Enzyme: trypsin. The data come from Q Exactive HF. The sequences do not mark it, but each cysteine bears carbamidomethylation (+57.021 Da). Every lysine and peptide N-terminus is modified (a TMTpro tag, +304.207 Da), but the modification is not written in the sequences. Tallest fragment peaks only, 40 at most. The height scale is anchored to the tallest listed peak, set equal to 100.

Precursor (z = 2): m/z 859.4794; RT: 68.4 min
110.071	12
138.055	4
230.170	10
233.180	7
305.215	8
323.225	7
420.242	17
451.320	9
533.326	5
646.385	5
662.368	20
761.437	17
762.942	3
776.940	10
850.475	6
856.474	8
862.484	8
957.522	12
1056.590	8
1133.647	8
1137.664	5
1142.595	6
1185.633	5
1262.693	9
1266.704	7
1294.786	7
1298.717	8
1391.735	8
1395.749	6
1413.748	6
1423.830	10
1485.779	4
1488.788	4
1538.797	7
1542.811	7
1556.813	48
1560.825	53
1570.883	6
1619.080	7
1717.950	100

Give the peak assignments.
856.474: y4, 957.522: y5, 1056.590: y6, 1185.633: y7, 1298.717: y8, 420.242: b1, 533.326: b2, 662.368: b3, 761.437: b4, 862.484: b5, 1294.786: b6, 1423.830: b7, 776.940: b8++, 850.475: prec-H2O++, 1717.950: prec, 305.215: tag ion

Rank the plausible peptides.
DIEVTKEEF - firm

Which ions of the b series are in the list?
b1, b2, b3, b4, b5, b6, b7 and b8.

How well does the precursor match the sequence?
Against the calculated m/z of 859.4788, the error is +0.7 ppm.

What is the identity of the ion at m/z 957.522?
The signal at m/z 957.522 corresponds to y5, namely the last 5 residues (TKEEF), charge 1+.